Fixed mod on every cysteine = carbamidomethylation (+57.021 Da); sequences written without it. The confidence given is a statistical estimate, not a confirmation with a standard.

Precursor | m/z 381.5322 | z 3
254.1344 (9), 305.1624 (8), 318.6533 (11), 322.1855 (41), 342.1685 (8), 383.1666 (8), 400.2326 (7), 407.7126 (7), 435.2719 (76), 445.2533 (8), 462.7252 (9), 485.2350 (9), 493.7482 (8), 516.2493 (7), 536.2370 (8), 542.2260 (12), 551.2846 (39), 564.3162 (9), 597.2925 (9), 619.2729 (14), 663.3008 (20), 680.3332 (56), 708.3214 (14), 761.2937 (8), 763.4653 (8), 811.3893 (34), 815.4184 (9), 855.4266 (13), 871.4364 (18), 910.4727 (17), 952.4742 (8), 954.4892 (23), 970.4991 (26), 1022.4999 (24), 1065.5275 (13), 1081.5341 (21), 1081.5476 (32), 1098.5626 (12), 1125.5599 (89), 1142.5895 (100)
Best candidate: no confident match

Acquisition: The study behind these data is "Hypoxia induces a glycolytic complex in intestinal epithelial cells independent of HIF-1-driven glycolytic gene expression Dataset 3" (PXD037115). The sample under study is from Homo sapiens. Peptides were generated by digestion with trypsin. Measurements were performed with Q Exactive as the instrument. Fragment m/z values are singly charged equivalents where a charge could be assigned, and as recorded otherwise.